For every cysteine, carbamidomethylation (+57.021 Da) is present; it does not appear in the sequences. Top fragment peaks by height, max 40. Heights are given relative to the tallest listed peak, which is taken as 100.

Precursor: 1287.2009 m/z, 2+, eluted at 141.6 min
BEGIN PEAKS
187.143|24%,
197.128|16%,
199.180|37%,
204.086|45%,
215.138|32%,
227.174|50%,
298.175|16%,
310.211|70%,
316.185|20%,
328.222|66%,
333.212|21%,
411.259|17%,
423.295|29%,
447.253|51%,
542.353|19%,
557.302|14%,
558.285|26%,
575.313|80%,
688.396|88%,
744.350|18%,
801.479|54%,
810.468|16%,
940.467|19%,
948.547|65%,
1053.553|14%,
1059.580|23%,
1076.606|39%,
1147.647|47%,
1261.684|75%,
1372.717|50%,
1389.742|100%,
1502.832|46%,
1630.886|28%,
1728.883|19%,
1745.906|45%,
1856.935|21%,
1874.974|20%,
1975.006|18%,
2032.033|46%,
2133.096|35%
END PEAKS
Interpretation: IITITGTQDQIQNAQFLLQNSVK
Reliability: confident, 99%
Mods: none
Monoisotopic mass: 2572.3861 Da
Mass error: +0.5 ppm
Intensity explained: 91%
Bonds covered: 18 of 22
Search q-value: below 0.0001
Protein match: Heterogeneous nuclear ribonucleoprotein K (HNRNPK, A0A671V346)
Residues: 407-429
Observed mass: 2572.387 Da
Order not shown by the fragments: T7-Q8, S21-K23
Fragment annotation:
BEGIN PEAKS
187.143|24% [internal IT-CO],
197.128|16% [internal IT-H2O],
199.180|37% [a2],
204.086|45% [?],
215.138|32% [internal IT],
227.174|50% [b2],
298.175|16% [?],
310.211|70% [b3-H2O],
316.185|20% [y3-NH3],
328.222|66% [b3],
333.212|21% [y3],
411.259|17% [?],
423.295|29% [b4-H2O],
447.253|51% [y4],
542.353|19% [b5],
557.302|14% [y5-H2O],
558.285|26% [y5-NH3],
575.313|80% [y5],
688.396|88% [y6],
744.350|18% [?],
801.479|54% [y7],
810.468|16% [b8-H2O],
940.467|19% [?],
948.547|65% [y8],
1053.553|14% [b10-H2O],
1059.580|23% [y9-NH3],
1076.606|39% [y9],
1147.647|47% [y10],
1261.684|75% [y11],
1372.717|50% [y12-NH3],
1389.742|100% [y12],
1502.832|46% [y13],
1630.886|28% [y14],
1728.883|19% [y15-NH3],
1745.906|45% [y15],
1856.935|21% [y16-NH3],
1874.974|20% [?],
1975.006|18% [y17],
2032.033|46% [y18],
2133.096|35% [y19]
END PEAKS

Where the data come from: Species of origin: Sparus aurata. Conditions of this sample: material: skin mucus; treatment: hypoxia. Enzyme used for proteolysis: trypsin. The mass spectrometer used for acquisition was Q Exactive.